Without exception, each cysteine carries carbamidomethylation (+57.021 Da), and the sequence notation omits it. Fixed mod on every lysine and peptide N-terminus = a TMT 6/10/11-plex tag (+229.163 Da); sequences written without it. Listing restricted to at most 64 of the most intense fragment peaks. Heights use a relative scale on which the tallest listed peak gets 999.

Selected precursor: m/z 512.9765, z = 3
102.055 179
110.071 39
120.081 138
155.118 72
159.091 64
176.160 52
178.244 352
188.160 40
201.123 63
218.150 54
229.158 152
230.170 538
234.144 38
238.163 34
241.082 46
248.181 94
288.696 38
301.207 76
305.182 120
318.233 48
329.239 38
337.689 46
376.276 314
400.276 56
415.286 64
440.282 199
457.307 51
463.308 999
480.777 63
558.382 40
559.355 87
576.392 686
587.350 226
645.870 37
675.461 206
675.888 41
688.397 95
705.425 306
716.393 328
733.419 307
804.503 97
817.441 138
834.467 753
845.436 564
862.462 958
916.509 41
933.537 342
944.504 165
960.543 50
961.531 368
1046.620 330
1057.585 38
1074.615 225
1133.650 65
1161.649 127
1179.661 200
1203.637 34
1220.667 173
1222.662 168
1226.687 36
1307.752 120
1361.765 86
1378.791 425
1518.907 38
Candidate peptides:
1. ARFEEVLSK	0.99
Formula: C64[13C]8H119N15[15N]2O19; Mass error: -0.0 ppm; Explained intensity: 74%; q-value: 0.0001; Source protein: Protein Niban 2 (NIBAN2, Q96TA1); Location: 285-293; Organism: Homo sapiens; Order not shown by the fragments: none
Explained peaks:
  376.276 y1
  463.308 y2
  576.392 y3
  288.696 y3++
  675.461 y4
  804.503 y5
  933.537 y6
  301.207 b1
  457.307 b2
  229.158 b2++
  733.419 b4
  862.462 b5
  961.531 b6
  1074.615 b7
  1161.649 b8
  558.382 y3-H2O
  440.282 b2-NH3
  587.350 b3-NH3
  716.393 b4-NH3
  845.436 b5-NH3
  944.504 b6-NH3
  1057.585 b7-NH3
  705.425 a4
  834.467 a5
  1046.620 a7
  1133.650 a8
  201.123 internal LS
  102.055 imm. E
  120.081 imm. F
  230.170 cleaved tag

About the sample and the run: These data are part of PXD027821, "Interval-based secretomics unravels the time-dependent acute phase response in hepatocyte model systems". Organism: Homo sapiens. The sample: material: secretome (cell culture supernatant). Proteins were subjected to digestion with trypsin. Mass spectrometer: Q Exactive.